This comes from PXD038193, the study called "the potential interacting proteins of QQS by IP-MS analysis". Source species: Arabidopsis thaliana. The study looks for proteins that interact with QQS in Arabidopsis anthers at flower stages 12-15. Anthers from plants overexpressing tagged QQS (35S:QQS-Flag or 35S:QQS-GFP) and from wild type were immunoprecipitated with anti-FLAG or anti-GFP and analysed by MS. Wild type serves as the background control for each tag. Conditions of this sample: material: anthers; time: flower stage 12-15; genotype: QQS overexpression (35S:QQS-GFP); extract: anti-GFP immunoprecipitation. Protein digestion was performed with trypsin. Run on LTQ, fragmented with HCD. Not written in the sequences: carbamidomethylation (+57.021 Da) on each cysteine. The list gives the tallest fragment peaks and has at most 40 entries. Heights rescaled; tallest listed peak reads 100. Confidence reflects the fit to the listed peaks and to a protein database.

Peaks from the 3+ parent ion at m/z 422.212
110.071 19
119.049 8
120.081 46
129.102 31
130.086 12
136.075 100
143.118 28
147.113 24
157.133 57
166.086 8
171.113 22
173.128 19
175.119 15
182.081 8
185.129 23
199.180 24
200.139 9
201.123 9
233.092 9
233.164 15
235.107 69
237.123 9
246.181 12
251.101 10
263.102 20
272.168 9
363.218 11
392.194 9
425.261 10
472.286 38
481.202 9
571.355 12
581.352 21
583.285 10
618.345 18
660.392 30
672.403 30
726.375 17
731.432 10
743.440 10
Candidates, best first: {"YDFIVEHDVK": "90%"}
Calculated mass: 1263.6136 Da
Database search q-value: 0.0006
Residues the ladder does not order: Y1-I4, V5-D8
Matched peaks:
y1: 147.11
y2: 246.18
y6: 726.38
y1-H2O: 129.10
y1-NH3: 130.09
a2: 251.10
int(VEHD): 481.20
imm. H: 110.07
imm. F: 120.08
imm. Y: 136.08